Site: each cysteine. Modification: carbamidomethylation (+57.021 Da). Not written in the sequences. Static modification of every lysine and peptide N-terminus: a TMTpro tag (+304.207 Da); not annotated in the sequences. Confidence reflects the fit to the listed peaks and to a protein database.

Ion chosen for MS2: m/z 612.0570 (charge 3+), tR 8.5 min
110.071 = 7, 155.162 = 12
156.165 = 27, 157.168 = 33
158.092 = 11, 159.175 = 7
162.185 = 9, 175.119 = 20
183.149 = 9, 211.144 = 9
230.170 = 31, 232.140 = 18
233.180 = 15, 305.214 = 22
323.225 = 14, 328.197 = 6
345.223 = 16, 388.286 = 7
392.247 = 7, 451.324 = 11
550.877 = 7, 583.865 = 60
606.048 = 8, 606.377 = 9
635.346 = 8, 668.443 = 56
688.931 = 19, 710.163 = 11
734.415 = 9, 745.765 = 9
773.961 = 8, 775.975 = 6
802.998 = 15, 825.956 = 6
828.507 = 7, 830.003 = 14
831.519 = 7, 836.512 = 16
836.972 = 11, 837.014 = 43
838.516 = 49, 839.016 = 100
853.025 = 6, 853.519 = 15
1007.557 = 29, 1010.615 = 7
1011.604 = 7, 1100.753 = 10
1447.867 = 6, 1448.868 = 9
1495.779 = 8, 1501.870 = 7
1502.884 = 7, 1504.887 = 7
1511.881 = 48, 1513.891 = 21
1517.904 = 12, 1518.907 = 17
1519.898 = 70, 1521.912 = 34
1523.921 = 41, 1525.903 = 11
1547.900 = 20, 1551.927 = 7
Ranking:
1. SGWVKPIIIGR (near certain, 99%)
PTMs: only the fixed ones
Molecular formula: C74[13C]14H146N18[15N]4O19
Monoisotopic mass: 1833.1486 Da
Precursor mass error: +0.3 ppm
Bond coverage: 8 of 10
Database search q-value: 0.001
From protein: Isocitrate dehydrogenase [NADP] cytoplasmic (IDH1, O75874)
Organism: Homo sapiens
Precursor neutral mass: 1833.149 Da
Residues whose order the peaks leave open: G2-W3, P6-I7
Annotation: y1 175.119, y2 232.140, y3 345.223, y6 668.443, y7 1100.753, y7^2+ 550.877, b1 392.247, b3 635.346, b4 734.415, b5^2+ 583.865, b7^2+ 688.931, y1-NH3 158.092, y3-NH3 328.197, p-H2O^3+ 606.048, p-NH3^3+ 606.377, cleaved tag 305.214

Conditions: Organism of origin: Homo sapiens. Experimental condition: run type: fraction series; material: spinal cord tissue; extract: high-pH reversed-phase peptide fraction; fraction: 49. The protease used was trypsin. Instrument: Orbitrap Astral, HCD.